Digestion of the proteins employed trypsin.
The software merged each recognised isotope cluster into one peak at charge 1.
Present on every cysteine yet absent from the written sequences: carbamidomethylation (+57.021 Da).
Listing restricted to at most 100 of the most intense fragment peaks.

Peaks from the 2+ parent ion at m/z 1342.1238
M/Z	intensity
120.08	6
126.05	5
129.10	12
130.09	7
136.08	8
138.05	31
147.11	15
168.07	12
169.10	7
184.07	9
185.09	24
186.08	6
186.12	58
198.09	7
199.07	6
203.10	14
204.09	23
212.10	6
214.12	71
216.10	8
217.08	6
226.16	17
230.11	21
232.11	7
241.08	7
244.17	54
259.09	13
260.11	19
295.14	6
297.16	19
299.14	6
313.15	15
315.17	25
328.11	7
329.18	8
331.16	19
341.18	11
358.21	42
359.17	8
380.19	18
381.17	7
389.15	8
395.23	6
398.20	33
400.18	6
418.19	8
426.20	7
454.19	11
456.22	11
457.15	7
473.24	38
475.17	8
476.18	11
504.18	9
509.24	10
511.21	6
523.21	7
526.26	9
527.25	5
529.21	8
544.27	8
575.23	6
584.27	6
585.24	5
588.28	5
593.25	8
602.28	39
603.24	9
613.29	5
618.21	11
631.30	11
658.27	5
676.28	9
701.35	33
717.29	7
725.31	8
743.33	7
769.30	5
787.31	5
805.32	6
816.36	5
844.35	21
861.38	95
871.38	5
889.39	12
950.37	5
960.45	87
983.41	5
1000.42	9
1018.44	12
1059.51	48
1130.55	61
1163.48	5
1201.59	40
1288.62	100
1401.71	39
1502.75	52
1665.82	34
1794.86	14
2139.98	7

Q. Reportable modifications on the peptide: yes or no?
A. None to report.

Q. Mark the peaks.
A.
m/z 129.10: y1-H2O
m/z 130.09: y1-NH3
m/z 136.08: immonium Y
m/z 147.11: y1
m/z 185.09: int TT-H2O
m/z 186.12: a2
m/z 198.09: int QS-H2O
m/z 199.07: int SE-H2O
m/z 203.10: int TT
m/z 212.10: int NP
m/z 214.12: b2
m/z 216.10: int QS
m/z 217.08: int SE
m/z 226.16: y2-H2O
m/z 230.11: int TQ
m/z 232.11: int VC-CO
m/z 241.08: int EE-H2O
m/z 244.17: y2
m/z 259.09: int EE
m/z 260.11: int VC
m/z 297.16: b3-H2O
m/z 313.15: int TTQ-H2O
m/z 315.17: b3
m/z 329.18: int SAAV
m/z 331.16: int TTQ
m/z 341.18: y3-NH3
m/z 358.21: y3
m/z 359.17: int VVC
m/z 389.15: int CVE
m/z 398.20: b4-H2O
m/z 418.19: int TTQS
m/z 473.24: y4
m/z 475.17: int SEEE
m/z 504.18: int CVED
m/z 526.26: b5-H2O
m/z 527.25: b5-NH3
m/z 544.27: b5
m/z 584.27: y5-H2O
m/z 602.28: y5
m/z 613.29: b6-H2O
m/z 631.30: b6
m/z 701.35: y6
m/z 743.33: b7-NH3
m/z 844.35: y7-NH3
m/z 861.38: y7
m/z 871.38: b8-H2O
m/z 889.39: b8
m/z 960.45: y8
m/z 1000.42: b9-H2O
m/z 1018.44: b9
m/z 1059.51: y9
m/z 1130.55: y10
m/z 1163.48: b10-H2O
m/z 1201.59: y11
m/z 1288.62: y12
m/z 1401.71: y13
m/z 1502.75: y14
m/z 1665.82: y15
m/z 1794.86: y16
m/z 2139.98: y19

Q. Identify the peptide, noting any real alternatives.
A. NVTTQSEEEYTLSAAVVCVEDNPK
Certainty: 99%

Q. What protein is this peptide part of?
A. SFRICE_013878 (SFRICE_013878, A0A2H1X1K5, Spodoptera frugiperda), residues 919 to 942 (not unique: other genes encoding it, 1).

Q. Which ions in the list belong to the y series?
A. y1, y2, y3, y4, y5, y6, y7, y8, y9, y10, y11, y12, y13, y14, y15, y16 and y19.

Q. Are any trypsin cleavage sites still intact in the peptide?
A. The peptide contains none.

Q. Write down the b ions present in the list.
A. b2, b3, b5, b6, b8 and b9.